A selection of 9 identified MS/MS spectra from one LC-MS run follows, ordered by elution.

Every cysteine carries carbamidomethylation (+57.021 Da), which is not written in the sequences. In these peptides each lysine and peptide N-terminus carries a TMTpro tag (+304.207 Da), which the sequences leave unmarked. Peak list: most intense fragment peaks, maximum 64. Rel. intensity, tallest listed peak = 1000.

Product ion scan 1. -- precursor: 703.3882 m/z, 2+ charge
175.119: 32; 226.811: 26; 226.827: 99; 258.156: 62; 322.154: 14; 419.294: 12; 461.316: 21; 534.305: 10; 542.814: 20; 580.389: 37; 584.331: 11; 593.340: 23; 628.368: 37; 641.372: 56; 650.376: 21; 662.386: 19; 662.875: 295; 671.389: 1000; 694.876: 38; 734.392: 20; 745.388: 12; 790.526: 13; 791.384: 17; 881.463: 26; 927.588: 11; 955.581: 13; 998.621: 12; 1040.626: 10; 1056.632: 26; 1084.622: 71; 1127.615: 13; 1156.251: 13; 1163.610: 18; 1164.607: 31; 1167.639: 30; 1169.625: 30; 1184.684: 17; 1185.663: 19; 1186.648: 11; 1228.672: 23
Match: RFPLHEM[+15.9949]R
Confidence in the match: 0.90
Modifications: oxidation on M7 | Mass error: -0.2 ppm | Intensity explained: 62% | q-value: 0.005
Peak identities:
precursor-64^2: 671.389
b6: 1084.622
y2-64: 258.156
precursor-17^2: 694.876
a2: 580.389
y1: 175.119
y7-64: 881.463
a6: 1056.632
b1: 461.316
b6^2: 542.814
y6-64: 734.392
y2: 322.154
b5: 955.581
a5: 927.588
b6-17^2: 534.305

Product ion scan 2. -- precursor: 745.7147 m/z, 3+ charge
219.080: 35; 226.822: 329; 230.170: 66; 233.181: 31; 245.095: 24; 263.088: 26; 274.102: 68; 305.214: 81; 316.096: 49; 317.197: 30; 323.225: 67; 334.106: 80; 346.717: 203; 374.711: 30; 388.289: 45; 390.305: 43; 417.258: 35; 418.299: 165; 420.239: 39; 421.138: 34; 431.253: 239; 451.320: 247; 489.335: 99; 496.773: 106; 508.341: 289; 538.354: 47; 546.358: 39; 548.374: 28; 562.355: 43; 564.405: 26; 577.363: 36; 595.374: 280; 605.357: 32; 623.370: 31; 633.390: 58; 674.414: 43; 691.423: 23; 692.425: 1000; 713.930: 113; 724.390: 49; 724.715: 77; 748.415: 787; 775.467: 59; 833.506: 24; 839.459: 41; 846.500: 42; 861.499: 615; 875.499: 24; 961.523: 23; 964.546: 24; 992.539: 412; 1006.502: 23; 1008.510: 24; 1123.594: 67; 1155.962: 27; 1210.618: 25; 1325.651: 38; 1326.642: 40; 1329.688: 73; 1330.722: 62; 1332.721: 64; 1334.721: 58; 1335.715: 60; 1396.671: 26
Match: IAGSDIMMSDAM[+15.9949]PSGK
Confidence in the match: 0.99
Modifications: oxidation on M12 | Mass error: -0.9 ppm | Intensity explained: 73% | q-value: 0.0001
Peak identities:
y4: 692.425
b5: 748.415
b6: 861.499
b7: 992.539
y2: 508.341
y3: 595.374
y1: 451.320
y4^2: 346.717
b1: 418.299
b2: 489.335
cleaved tag: 305.214
internal MSD: 334.106
internal SDA: 274.102
b8: 1123.594
y5-64: 775.467
b4: 633.390
internal MSD-18: 316.096
y4-18: 674.414
a1: 390.305
y6-64: 846.500
y5: 839.459
b3: 546.358
y5^2: 420.239
b10: 1325.651
y3-18: 577.363
internal MS: 219.080
internal SDAM[+15.9949]: 421.138
b11: 1396.671
internal MM: 263.088
b9: 1210.618
y7-17: 1008.510
a7: 964.546
internal M[+15.9949]P: 245.095
a6: 833.506
y7-64: 961.523

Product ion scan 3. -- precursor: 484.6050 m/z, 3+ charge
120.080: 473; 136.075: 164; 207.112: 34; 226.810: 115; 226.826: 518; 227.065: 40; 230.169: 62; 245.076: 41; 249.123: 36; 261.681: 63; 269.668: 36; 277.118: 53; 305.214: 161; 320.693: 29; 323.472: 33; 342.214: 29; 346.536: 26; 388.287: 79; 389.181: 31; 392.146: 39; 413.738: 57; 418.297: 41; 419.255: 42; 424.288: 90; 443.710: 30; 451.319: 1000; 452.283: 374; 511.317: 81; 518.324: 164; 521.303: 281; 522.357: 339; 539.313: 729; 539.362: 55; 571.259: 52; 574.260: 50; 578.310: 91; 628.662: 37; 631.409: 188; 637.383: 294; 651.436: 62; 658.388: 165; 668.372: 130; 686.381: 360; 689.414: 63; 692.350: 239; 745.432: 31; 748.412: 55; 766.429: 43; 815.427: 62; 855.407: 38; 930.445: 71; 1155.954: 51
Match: FSFEDAK
Confidence in the match: 0.99
Modifications: only the fixed ones | Mass error: -1.5 ppm | Intensity explained: 67% | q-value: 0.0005
Peak identities:
y1: 451.319
b2: 539.313
imm F: 120.080
b1: 452.283
b3: 686.381
y2: 522.357
y3: 637.383
b2-18: 521.303
a3: 658.388
cleaved tag: 305.214
b3-18: 668.372
a1: 424.288
a2: 511.317
b5: 930.445
y2^2: 261.681
b4: 815.427
y4-18: 748.412
internal FE: 277.118
y4: 766.429
internal ED: 245.076
internal ED-18: 227.065
internal FED: 392.146
internal FE-28: 249.123

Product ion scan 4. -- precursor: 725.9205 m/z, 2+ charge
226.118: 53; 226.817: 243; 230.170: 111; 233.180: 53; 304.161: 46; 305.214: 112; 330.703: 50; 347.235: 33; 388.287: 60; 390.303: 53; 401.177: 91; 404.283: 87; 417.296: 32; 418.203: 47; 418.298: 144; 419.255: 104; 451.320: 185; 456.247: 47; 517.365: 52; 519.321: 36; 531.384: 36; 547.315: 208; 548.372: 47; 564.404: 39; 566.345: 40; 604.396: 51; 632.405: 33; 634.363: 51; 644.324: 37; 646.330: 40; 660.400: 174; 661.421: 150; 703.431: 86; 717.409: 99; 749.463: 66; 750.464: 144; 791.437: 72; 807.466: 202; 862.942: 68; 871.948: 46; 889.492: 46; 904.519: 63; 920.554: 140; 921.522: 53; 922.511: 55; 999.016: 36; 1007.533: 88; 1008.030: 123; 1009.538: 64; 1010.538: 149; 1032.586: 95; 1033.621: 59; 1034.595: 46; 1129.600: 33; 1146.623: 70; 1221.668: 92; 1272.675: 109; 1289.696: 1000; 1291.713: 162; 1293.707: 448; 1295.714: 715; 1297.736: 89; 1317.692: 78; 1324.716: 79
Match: NQIFLINER
Confidence in the match: 0.99
Modifications: only the fixed ones | Mass error: -0.0 ppm | Intensity explained: 22% | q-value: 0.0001
Peak identities:
b2: 547.315
b4: 807.466
b3: 660.400
b5: 920.554
cleaved tag: 305.214
b1: 419.255
precursor-17^2: 717.409
y8: 1032.586
y3-17: 401.177
y6: 791.437
y7: 904.519
b6: 1033.621
y3: 418.203
y2: 304.161
a2: 519.321
a3: 632.405

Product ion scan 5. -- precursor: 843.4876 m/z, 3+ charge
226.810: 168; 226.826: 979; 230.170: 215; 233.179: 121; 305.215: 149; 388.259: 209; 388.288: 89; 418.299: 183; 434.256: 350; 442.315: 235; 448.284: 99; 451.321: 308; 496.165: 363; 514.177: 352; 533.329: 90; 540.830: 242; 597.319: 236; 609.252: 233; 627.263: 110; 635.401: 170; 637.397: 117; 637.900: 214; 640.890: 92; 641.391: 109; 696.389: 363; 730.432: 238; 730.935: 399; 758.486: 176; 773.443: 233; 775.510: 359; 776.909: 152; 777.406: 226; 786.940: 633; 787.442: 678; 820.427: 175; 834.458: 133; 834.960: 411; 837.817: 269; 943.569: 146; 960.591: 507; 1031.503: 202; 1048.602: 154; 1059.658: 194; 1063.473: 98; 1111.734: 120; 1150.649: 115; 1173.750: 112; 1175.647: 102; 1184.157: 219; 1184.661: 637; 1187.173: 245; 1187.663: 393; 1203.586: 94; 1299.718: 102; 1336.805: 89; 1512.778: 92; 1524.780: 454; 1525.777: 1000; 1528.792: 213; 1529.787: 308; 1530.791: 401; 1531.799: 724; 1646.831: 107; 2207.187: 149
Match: EYVYGDTATLLDKK
Confidence in the match: 0.99
Modifications: only the fixed ones | Mass error: +2.1 ppm | Intensity explained: 21% | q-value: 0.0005
Peak identities:
b11 iso1: 1531.799
b11: 1530.791
b3: 696.389
b1: 434.256
y1: 451.321
precursor-17^3: 837.817
b2: 597.319
y2^2: 442.315
b6: 1031.503
cleaved tag: 305.215
y4: 1111.734
b8: 1203.586
b11-18: 1512.778

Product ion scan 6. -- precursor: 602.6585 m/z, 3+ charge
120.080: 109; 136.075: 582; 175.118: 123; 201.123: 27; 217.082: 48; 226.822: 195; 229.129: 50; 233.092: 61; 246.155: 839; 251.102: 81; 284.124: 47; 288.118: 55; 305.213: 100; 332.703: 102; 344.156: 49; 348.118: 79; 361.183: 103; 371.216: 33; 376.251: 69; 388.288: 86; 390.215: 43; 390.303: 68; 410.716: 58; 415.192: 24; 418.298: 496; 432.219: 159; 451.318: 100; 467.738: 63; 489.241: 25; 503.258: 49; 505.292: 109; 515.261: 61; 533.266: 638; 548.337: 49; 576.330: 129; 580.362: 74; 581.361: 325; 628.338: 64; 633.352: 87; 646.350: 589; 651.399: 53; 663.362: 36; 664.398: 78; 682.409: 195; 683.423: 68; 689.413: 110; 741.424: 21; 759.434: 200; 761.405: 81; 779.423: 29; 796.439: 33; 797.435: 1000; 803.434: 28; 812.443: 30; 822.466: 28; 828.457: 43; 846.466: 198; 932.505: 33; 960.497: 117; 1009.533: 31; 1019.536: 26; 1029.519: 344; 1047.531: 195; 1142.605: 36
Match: LYTDYSLLTADAR
Confidence in the match: 0.99
Modifications: only the fixed ones | Mass error: +0.3 ppm | Intensity explained: 79% | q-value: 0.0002
Peak identities:
b4: 797.435
y2: 246.155
y5: 533.266
y6: 646.350
imm Y: 136.075
b1: 418.298
b6-18: 1029.519
b2: 581.361
y7: 759.434
y8: 846.466
b3: 682.409
b6: 1047.531
y4: 432.219
y1: 175.118
b5: 960.497
y3: 361.183
cleaved tag: 305.213
internal YS: 251.102
b3-18: 664.398
a1: 390.303
y6-18: 628.338
internal YS-18: 233.092
y5-18: 515.261
internal TAD: 288.118
y2-17: 229.129
y3-17: 344.156
internal TD: 217.082
y8-18: 828.457
b7-18: 1142.605
a5: 932.505
y7-18^2: 371.216
y9: 1009.533
b4-18: 779.423
internal SL: 201.123
a6: 1019.536
y4-17: 415.192
y7-18: 741.424

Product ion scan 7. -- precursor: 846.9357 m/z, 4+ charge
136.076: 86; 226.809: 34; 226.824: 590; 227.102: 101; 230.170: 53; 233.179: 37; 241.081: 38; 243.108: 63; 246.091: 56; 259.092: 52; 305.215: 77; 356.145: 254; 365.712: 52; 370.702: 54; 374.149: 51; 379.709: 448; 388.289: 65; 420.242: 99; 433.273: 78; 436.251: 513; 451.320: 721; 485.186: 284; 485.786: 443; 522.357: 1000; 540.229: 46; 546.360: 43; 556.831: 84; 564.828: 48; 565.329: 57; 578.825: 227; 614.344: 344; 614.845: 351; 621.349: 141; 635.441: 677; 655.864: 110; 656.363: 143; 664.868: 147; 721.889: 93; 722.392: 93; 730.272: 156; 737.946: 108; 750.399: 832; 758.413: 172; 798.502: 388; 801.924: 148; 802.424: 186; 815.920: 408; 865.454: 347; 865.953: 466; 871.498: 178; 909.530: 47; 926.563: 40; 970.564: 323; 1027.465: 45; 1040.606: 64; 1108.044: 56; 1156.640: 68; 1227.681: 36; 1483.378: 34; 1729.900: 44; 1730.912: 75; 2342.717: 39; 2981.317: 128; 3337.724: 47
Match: NTTHLVWATGGGMVPEEEMNQYLAK
Confidence in the match: 0.99
Modifications: only the fixed ones | Mass error: -0.1 ppm | Intensity explained: 83% | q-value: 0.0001
Peak identities:
y2: 522.357
b12^2: 750.399
y1: 451.320
y3: 635.441
b5^2: 436.251
b14^2 iso1: 865.953
b4^2: 379.709
b6^2: 485.786
b13^2: 815.920
y4: 798.502
b8^2 iso1: 614.845
b14^2: 865.454
b8^2: 614.344
b6: 970.564
internal PEEE: 485.186
internal PEE: 356.145
b7^2: 578.825
b5: 871.498
b4: 758.413
internal PEEEMN: 730.272
b9^2: 664.868
b9-18^2 iso1: 656.363
b3: 621.349
b9-18^2: 655.864
internal PE: 227.102
b11^2 iso1: 722.392
b11^2: 721.889
imm Y: 136.076
cleaved tag: 305.215
b14 iso1: 1730.912
b7: 1156.640
y6: 1040.606
internal NQ: 243.108
internal MN: 246.091
b4-18^2: 370.702
internal EE: 259.092
internal MNQ: 374.149
y5-17: 909.530
b14: 1729.900
y5: 926.563
internal EE-18: 241.081
b8: 1227.681

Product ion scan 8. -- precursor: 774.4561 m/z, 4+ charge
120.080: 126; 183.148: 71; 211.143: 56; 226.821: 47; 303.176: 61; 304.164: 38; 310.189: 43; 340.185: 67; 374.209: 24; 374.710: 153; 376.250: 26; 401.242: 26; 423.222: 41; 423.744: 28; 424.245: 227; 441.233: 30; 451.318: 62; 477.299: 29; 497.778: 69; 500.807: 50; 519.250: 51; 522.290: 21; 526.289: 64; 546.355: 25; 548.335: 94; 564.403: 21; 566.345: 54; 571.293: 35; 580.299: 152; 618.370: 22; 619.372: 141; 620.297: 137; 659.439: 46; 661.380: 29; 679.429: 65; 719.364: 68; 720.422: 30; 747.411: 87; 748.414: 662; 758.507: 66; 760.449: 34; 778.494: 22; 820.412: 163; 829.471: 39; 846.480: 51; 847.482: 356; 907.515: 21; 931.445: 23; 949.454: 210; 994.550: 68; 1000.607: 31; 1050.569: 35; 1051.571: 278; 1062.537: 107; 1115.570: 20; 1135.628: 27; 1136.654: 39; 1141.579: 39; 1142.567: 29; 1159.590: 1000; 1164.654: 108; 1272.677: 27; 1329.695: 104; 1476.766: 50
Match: QLDVFLDPNDPKVIEQAIK
Confidence in the match: 0.90
Modifications: only the fixed ones | Mass error: +1.8 ppm | Intensity explained: 7% | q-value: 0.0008
Peak identities:
imm F: 120.080
b9-17: 1329.695
y1: 451.318
b4: 760.449
b3: 661.380
b7: 1135.628
b2: 546.355
y2: 564.403
b5: 907.515
Apparently also in the isolation window: ATAAEVFGLPLETVTSEQR, charge 3, m/z 775.09; its peaks: y2 303.176, b2 477.299, y4 519.250, b3 548.335, b4 619.372, y5 620.297, y6 719.364, b5 748.414, y7 820.412, b6 847.482, y8 949.454, b7 994.550, b8 1051.571, y9 1062.537, y10 1159.590, b9 1164.654, y11 1272.677, y13 1476.766

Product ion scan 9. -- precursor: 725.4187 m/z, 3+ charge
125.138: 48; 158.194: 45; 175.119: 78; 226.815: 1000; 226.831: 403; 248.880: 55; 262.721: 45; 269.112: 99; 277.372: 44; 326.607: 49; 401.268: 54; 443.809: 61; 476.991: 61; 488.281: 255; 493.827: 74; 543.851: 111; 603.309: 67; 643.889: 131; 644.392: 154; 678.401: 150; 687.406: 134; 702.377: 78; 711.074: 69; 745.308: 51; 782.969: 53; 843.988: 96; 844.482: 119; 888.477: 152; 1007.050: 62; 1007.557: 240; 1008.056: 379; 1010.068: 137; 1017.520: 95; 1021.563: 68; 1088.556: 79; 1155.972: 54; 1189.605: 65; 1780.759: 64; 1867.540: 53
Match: RLGVALATAESVVDAIER
Confidence in the match: 0.99
Modifications: only the fixed ones | Mass error: -2.2 ppm | Intensity explained: 34% | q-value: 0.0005
Peak identities:
y4: 488.281
b10^2 iso1: 644.392
y8: 888.477
b11-18^2: 678.401
b11^2: 687.406
b10^2: 643.889
b8^2: 543.851
b14^2: 843.988
y9: 1017.520
y10: 1088.556
y6: 702.377
y1: 175.119
y5: 603.309
y11: 1189.605
b5^2: 401.268

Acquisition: The digesting enzyme was trypsin. Instrument | Orbitrap Fusion Lumos.